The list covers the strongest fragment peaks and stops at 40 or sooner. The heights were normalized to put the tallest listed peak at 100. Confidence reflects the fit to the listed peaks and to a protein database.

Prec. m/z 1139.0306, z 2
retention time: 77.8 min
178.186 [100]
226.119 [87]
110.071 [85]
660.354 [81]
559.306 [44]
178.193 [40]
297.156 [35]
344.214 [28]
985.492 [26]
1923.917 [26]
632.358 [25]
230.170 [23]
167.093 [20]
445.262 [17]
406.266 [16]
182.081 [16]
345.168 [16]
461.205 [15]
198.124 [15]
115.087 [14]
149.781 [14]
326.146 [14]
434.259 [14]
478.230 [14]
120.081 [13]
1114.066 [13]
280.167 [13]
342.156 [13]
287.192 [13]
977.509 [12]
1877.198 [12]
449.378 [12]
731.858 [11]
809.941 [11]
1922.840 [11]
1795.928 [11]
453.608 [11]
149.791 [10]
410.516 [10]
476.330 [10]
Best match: [TMT6plex]-NTNTPNNWDTAFGHPQAY - 0.90
Chemical formula: C98[13C]4H142N27[15N]O32 | Calculated mass: 2276.0449 Da | Precursor mass error: +0.7 ppm | Backbone bonds with an ion: 7 of 17 | From protein: Sorting nexin-9 (SNX9, Q9Y5X1) | Measured neutral mass: 2276.047 Da | Specificity: one end was not made by the enzyme | Order taken from the database: P5-N7, W8-H14, P15-A17
Identified fragments: 110.071 -> immonium H | 660.354 -> b4 | 559.306 -> b3 | 297.156 -> internal PQA | 344.214 -> b1 | 985.492 -> b7 | 632.358 -> a4 | 230.170 -> tag ion | 445.262 -> b2 | 182.081 -> y1 | 461.205 -> y4-NH3 | 326.146 -> internal PNN | 478.230 -> y4 | 120.081 -> immonium F | 342.156 -> internal FGH

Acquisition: The biological material was derived from Homo sapiens. Enzyme: trypsin. MS instrument: Q Exactive | fragmentation: HCD.